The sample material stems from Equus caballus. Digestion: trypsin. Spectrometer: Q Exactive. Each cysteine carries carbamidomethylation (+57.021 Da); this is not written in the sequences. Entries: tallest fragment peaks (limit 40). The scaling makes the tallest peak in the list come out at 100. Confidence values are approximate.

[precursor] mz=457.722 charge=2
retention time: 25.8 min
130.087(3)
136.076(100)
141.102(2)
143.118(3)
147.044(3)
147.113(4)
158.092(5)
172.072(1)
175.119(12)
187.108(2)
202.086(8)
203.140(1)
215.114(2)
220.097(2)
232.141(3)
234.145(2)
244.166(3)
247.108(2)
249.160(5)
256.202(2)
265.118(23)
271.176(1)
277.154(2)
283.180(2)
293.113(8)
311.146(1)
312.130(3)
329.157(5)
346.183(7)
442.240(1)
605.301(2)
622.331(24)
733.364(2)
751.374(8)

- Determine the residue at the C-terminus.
  R, arginine.

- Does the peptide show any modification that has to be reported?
  No, there is none to report.

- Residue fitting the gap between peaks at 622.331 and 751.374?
  The gap is 129.043, which matches glutamate (E), residue mass 129.043.

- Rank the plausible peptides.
  #1 YEYLNGR - confident

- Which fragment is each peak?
  Y immonium (136.076) | y(1)-NH3+ (158.092) | NG internal (172.072) | y(1)+ (175.119) | y(2)-NH3+ (215.114) | y(2)+ (232.141) | YL-CO internal (249.160) | a(2)+ (265.118) | YL internal (277.154) | b(2)+ (293.113) | y(3)-NH3+ (329.157) | y(3)+ (346.183) | y(4)-NH3+ (442.240) | y(5)-NH3+ (605.301) | y(5)+ (622.331) | y(6)-H2O+ (733.364) | y(6)+ (751.374)

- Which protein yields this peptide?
  Plasminogen (PLG, P80010), residues 260 to 266.

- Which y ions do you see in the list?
  y1, y2, y3, y5 and y6.

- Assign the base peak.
  m/z 136.076 is identified as Y immonium, representing the immonium ion of tyrosine.